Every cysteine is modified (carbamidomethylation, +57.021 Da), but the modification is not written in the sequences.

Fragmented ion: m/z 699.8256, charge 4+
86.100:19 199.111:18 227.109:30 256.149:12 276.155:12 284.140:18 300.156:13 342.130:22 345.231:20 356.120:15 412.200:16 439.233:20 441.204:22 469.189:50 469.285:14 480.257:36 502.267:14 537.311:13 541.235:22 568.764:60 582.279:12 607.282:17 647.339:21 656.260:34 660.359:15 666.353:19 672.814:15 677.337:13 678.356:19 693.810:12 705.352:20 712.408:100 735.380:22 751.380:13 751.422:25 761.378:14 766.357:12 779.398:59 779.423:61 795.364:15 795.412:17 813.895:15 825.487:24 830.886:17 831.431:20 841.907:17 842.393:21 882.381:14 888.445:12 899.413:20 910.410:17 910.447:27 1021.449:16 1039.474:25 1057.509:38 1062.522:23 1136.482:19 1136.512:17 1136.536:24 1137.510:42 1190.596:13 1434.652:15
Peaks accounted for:
276.155: y(2)
300.156: int. PTT
342.130: int. EDP
412.200: int. PWQ
480.257: b(4)
568.764: y(9)++
660.359: b(6)-H2O
666.353: y(5)
672.814: y(11)-H2O++
678.356: b(6)
766.357: b(13)++
779.398: b(7)
830.886: b(14)++
910.410: y(7)
1021.449: y(8)-H2O
1039.474: y(8)
1062.522: b(9)
1136.512: y(9)
1190.596: b(10)
1434.652: b(12)
Putative peptide: RPPEPTTPWQEDPEPEDENLYEK 99%
PTMs: none; Elemental formula: C123H178N30O45; Explained intensity: 31%; From protein: NADH dehydrogenase [ubiquinone] 1 beta subcomplex subunit 11, mitochondrial (NDUFB11, Q9NX14); Protein's organism: Homo sapiens; Order not fixed by the main ion series: R1-E4, P5-T6, P8-W9, E11-D12, D17-E18, N19-Y21, E22-K23

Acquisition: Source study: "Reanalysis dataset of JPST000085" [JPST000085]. Organism(s): Homo sapiens. Recorded for this sample: strain: 585A1 induced pluripotent stem cell line; material: cells. The sample was digested using trypsin. These spectra were measured on TripleTOF 5600.